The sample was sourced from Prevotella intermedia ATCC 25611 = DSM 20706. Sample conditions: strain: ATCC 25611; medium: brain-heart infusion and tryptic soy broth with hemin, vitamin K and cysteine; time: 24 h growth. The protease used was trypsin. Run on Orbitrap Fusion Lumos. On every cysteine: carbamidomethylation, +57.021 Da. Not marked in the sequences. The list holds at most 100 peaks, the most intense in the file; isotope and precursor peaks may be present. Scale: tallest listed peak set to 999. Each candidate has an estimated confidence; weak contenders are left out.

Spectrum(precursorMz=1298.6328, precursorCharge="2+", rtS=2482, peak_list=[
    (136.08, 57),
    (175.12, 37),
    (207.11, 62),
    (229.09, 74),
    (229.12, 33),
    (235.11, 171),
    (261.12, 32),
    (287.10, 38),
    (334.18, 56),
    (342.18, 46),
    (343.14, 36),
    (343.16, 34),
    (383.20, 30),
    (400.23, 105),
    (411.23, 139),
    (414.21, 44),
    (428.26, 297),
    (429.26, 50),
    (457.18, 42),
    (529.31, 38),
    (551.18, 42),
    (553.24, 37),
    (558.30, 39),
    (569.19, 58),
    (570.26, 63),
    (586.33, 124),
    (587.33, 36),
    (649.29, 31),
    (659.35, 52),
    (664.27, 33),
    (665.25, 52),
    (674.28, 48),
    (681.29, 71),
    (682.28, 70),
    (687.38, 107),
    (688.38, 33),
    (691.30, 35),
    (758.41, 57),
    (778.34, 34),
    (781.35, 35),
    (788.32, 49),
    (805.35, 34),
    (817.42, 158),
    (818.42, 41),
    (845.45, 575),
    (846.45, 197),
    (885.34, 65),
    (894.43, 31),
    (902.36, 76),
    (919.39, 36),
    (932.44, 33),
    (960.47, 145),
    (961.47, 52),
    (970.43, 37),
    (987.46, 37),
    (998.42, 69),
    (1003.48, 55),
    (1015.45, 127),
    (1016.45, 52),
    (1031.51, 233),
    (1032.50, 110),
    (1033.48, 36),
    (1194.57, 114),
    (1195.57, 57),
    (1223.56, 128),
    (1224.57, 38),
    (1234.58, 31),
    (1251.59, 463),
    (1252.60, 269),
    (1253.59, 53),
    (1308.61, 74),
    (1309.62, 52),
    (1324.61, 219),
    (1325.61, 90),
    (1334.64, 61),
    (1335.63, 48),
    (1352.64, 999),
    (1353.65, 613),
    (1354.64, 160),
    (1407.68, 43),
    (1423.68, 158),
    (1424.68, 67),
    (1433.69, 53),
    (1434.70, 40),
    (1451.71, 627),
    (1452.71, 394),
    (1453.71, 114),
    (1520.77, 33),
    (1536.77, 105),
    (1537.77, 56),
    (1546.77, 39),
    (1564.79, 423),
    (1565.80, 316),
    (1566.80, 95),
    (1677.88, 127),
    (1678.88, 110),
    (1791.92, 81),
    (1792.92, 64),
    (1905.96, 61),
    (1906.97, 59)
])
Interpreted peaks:
175.12 y1
932.44 y7
1564.79 y12
1677.88 y13
1791.92 y14
1031.51 y16++
1234.58 y20++
805.35 b7
919.39 b8
1032.50 b9
1308.61 b11
1423.68 b12
1536.77 b13
1546.77 y12-H2O
788.32 b7-NH3
902.36 b8-NH3
1015.45 b9-NH3
1003.48 b17-NH3++
136.08 imm(Y)
1016.45 b9-NH3 iso1
1309.62 b11 iso1
1424.68 b12 iso1
1537.77 b13 iso1
1565.80 y12 iso1
1566.80 y12 iso2
1678.88 y13 iso1
1792.92 y14 iso1
Match: QGSDFNRNIYLDLQEQTRQDR (good)
Mods: none
Molecular formula: C108H170N36O39
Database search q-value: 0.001
Order not shown by the fragments: G2-F5, N6-R7, Y10-L11, E15-D20